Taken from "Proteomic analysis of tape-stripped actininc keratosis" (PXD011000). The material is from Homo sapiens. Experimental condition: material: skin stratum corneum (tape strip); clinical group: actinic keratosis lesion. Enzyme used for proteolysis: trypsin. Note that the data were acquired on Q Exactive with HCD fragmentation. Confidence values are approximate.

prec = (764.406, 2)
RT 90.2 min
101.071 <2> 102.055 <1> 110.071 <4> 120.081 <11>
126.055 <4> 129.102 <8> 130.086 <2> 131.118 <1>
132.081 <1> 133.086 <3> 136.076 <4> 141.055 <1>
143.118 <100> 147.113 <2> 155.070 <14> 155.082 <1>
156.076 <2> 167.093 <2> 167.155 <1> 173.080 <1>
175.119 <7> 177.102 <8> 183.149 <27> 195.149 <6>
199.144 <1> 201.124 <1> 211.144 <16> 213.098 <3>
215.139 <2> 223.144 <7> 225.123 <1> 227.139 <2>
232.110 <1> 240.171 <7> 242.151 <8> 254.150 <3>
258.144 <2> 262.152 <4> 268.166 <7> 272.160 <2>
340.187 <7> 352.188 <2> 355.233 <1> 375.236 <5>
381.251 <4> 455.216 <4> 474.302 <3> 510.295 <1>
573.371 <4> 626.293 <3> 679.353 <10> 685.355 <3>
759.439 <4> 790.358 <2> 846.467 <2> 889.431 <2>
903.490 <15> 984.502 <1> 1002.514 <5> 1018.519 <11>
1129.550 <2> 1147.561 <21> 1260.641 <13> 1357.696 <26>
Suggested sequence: [+57.0215]-IPIEDGSGEVVLSR
Match confidence: good
Modifications: carbamidomethylation on the N-terminus
Chemical formula: C65H110N18O24
Theoretical neutral mass: 1526.7940 Da
Explained intensity: 70%
Cleavages seen: 12 of 13
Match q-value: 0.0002
Protein match: Complement C3 (C3, P01024)
Residues: 291-304
Protein's organism: Homo sapiens
Observed mass: 1526.797 Da
Peaks accounted for: 143.118: a1, 183.149: int PI-28, 1357.696: y13, 1147.561: y11, 211.144: int PI, 903.490: y9, 1260.641: y12, 1018.519: y10, 679.353: y13^2+, 240.171: a2, 268.166: b2, 175.119: y1, 340.187: int PIE, 375.236: y3, 759.439: y7, 262.152: y2, 573.371: y5, 455.216: int PIED, 381.251: b3, 474.302: y4, 846.467: y8, 1129.550: y11-18, 102.055: imm E, 510.295: b4, 199.144: int VV, 201.124: int LS